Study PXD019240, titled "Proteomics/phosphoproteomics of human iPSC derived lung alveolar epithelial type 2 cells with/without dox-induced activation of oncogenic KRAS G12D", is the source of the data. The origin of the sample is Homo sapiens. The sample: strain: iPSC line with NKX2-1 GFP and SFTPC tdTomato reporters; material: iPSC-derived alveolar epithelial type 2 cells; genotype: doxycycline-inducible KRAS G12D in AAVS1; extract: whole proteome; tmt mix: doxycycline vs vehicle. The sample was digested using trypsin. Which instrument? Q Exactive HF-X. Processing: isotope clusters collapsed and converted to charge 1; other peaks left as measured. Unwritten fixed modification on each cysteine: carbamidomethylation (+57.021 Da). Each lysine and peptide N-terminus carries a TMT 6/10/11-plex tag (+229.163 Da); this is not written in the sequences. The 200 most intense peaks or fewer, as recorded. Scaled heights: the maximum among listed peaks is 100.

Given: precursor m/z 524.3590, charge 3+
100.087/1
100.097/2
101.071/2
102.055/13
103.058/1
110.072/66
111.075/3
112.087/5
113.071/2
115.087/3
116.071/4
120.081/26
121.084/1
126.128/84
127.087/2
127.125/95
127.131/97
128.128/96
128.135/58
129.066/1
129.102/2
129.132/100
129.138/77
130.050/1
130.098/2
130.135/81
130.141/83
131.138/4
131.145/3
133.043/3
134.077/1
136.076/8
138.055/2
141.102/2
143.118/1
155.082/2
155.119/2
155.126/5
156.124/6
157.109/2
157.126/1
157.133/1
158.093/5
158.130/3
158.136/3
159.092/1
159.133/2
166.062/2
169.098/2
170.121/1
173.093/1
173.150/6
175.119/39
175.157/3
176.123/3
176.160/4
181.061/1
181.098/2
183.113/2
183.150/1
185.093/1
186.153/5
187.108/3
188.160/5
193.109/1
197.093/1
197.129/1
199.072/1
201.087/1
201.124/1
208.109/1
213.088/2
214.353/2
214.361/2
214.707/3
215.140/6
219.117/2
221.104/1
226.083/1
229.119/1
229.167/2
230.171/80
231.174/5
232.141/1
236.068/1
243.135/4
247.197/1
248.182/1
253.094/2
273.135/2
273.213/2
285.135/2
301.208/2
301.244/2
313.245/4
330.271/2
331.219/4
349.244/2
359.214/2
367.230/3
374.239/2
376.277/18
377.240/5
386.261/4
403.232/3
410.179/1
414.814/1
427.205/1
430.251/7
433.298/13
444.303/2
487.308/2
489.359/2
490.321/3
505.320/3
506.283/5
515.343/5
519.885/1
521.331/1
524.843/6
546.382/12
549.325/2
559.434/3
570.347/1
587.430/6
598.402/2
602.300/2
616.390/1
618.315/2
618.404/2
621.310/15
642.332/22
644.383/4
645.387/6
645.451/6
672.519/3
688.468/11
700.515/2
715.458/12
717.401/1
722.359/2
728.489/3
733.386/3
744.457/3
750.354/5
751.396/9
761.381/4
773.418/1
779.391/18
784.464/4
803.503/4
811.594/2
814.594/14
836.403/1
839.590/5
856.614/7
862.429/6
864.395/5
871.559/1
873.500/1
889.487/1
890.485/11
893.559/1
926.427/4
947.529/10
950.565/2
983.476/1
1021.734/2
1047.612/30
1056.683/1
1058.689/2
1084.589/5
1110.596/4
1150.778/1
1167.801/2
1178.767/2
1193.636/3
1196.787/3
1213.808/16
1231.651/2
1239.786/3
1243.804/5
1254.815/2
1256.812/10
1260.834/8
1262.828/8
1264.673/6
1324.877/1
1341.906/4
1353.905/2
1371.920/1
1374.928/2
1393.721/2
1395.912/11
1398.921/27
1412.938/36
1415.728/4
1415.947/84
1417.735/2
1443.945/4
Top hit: KIRPLEK - highly likely
PTMs: only the fixed ones; Bonds covered: 6 of 6; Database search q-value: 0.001; Protein match: Oxysterol-binding protein-related protein 10 (OSBPL10, Q9BXB5); Organism: Homo sapiens; Neutral mass: 1570.055 Da
Labelled peaks: Imm-E = 102.055; Imm-E isotope = 103.058; Imm-R-NH3 = 112.087; tag reporter = 126.128; tag reporter = 127.125; tag reporter = 127.131; tag reporter = 128.128; tag reporter = 128.135; tag reporter = 129.132; tag reporter = 129.138; tag reporter = 130.135; tag reporter = 130.141; tag reporter = 131.138; tag reporter = 131.145; whole tag = 230.171; whole tag isotope = 231.174; y1 = 376.277; y2-H2O = 487.308; y2 = 505.320; a1 = 559.434; b1 = 587.430; b6++ = 598.402; y3 = 618.404; a2 = 672.519; b2 = 700.515; y4 = 715.458; b3-NH3 = 839.590; b3 = 856.614; y5 = 871.559; b6-NH3 = 1178.767